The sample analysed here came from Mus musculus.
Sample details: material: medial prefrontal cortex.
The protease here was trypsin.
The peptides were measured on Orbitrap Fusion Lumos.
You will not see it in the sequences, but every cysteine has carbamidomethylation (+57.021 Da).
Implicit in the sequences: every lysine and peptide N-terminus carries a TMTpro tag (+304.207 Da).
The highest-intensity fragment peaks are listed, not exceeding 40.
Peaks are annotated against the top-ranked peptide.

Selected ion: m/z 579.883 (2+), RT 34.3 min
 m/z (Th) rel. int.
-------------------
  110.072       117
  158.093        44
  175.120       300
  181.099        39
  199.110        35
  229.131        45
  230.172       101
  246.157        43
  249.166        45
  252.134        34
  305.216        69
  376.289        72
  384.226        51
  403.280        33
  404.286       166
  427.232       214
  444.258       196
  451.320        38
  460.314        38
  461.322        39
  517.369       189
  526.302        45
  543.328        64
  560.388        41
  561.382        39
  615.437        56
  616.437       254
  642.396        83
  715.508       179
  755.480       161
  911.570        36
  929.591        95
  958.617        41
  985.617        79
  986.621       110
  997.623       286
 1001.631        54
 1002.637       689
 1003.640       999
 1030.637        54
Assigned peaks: y(1)-17 158.093, y(1) 175.120, y(2)-17 229.131, y(2) 246.157, cleaved tag 305.216, a(1) 376.289, b(1) 404.286, y(4)-17 427.232, y(4) 444.258, b(2) 517.369, y(5)-17 526.302, y(5) 543.328, b(3) 616.437, y(6) 642.396, b(4) 715.508, y(7) 755.480
Candidate: VIVVPTAR
Confidence in the match: near certain, 99%
Mods: only the fixed ones | Elemental formula: C47[13C]7H96N12[15N]2O13 | Calculated mass: 1157.7457 Da | Intensity explained: 40% | Cleavages seen: 6 of 7 | Neutral mass: 1157.751 Da | Order not fixed by the main ion series: P5-T6